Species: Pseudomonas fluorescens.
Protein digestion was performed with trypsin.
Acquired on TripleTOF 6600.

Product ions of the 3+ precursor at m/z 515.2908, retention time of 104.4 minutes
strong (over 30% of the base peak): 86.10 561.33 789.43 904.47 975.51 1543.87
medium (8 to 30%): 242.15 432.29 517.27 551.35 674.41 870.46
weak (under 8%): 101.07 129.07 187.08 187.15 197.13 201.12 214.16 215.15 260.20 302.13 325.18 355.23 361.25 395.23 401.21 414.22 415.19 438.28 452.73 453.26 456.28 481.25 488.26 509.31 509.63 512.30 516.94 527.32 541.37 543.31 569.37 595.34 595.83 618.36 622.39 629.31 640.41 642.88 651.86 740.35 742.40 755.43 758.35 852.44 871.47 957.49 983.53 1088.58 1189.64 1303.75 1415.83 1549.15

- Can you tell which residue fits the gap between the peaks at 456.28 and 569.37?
  The peaks are 113.09 apart, matching leucine or isoleucine (L/I) with residue mass 113.08.

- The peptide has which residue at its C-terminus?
  K (lysine).

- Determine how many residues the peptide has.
  15 residues long.

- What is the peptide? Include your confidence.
  GAIITLADDIEATLK
Certainty: 99%
Not ruled out: -

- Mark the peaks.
  imm. L/I (86.10), b2 (129.07), a3 (214.16), b3 (242.15), y2 (260.20), b4 (355.23), y7^2+ (395.23), internal TLAD (401.21), y4 (432.29), b5-H2O (438.28), y8^2+ (452.73), b5 (456.28), y9^2+ (488.26), y5-H2O (543.31), b6-H2O (551.35), y5 (561.33), b6 (569.37), b7-H2O (622.39), b7 (640.41), y12^2+ (651.86), y6 (674.41), b8 (755.43), y7 (789.43), b9-H2O (852.44), b9 (870.46), y8 (904.47), y9-H2O (957.49), y9 (975.51), b10 (983.53), y10 (1088.58), y11 (1189.64)

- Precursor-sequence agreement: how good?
  The error is +0.1 ppm relative to the theoretical m/z of 515.2908.

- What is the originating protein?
  30S ribosomal protein S1 (rpsA, A0A5E6SFB1), residues 467 to 481 (shared; other genes: 2).

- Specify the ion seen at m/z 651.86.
  At m/z 651.86 the ion is y12^2+, which denotes the last 12 residues (ITLADDIEATLK), charge 2+.

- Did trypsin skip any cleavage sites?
  The peptide contains none.